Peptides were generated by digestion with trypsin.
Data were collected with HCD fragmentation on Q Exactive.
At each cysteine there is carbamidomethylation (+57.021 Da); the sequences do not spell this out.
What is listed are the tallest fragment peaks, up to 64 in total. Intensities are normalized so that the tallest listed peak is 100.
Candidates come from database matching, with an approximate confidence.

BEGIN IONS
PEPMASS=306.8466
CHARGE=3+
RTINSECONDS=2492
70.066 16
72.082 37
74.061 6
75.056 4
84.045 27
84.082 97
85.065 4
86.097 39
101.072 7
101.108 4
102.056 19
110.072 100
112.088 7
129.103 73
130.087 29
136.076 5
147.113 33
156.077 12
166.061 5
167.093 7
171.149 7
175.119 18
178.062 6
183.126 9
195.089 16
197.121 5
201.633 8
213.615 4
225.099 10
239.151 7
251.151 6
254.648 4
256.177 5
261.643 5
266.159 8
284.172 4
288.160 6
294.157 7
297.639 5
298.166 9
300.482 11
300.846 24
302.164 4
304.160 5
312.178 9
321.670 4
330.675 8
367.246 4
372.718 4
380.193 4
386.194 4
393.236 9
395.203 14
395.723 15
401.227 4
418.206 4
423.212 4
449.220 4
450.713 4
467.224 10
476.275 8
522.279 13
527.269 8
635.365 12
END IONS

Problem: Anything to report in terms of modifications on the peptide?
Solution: No, none.

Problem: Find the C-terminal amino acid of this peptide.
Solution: Lysine (K).

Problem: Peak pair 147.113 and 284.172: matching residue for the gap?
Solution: It works out to 137.059, which fits histidine (H) (residue mass 137.059).

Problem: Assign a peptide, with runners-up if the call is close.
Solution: VRHEIHK
Confidence: 0.98
Not ruled out: none found

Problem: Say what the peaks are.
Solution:
m/z 147.113: y1
m/z 74.061: y1(2+)
m/z 284.172: y2
m/z 256.177: b2
m/z 393.236: b3
m/z 197.121: b3(2+)
m/z 522.279: b4
m/z 261.643: b4(2+)
m/z 635.365: b5
m/z 129.103: y1-H2O
m/z 130.087: y1-NH3
m/z 266.159: y2-H2O
m/z 254.648: y4-H2O(2+)
m/z 401.227: y6-H2O(2+)
m/z 239.151: b2-NH3
m/z 300.846: precursor-H2O(3+)
m/z 380.193: internal HEI
m/z 423.212: internal RHE
m/z 72.082: imm. V
m/z 84.045: imm. E-H2O
m/z 84.082: imm. K-NH3
m/z 86.097: imm. L/I
m/z 101.108: imm. K
m/z 102.056: imm. E
m/z 110.072: imm. H
m/z 112.088: imm. R-NH3